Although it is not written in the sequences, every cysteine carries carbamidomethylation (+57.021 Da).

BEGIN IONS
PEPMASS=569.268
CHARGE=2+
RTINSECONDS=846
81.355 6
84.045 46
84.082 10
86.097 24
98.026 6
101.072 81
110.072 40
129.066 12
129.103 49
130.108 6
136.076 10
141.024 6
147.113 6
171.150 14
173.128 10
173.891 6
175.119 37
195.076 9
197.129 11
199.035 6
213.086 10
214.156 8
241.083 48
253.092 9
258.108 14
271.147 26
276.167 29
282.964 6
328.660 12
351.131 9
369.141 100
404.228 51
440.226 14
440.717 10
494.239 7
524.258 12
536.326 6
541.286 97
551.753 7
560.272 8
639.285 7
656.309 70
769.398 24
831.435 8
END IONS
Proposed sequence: (pyro)-QEQIDHQTR [confident]
Modified residues: cyclisation to pyroglutamate on the N-terminus
Chemical formula: C46H72N16O18
Bond coverage: 7 of 8
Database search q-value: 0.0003
Source protein: Spectrin alpha, non-erythrocytic 1 (SPTAN1, A0ABI8AFI9)
Annotation: 369.141 -> b3; 541.286 -> y4; 101.072 -> imm Q; 656.309 -> y5; 404.228 -> y3; 241.083 -> b2; 84.045 -> a1; 110.072 -> imm H; 175.119 -> y1; 276.167 -> y2; 271.147 -> y4 2+; 86.097 -> imm L/I; 769.398 -> y6; 258.108 -> EQ internal; 440.226 -> y7-H2O 2+; 328.660 -> y5 2+; 524.258 -> y4-NH3; 213.086 -> a2; 440.717 -> y7-NH3 2+; 351.131 -> b3-H2O; 253.092 -> DH internal; 494.239 -> QIDH internal; 639.285 -> y5-NH3

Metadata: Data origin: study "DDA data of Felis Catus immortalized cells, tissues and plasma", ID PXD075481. Biological source: Felis catus. Experimental condition: material: brain tissue; health: healthy. The proteins were cleaved with trypsin. Instrument: Q Exactive HF; fragmentation: HCD.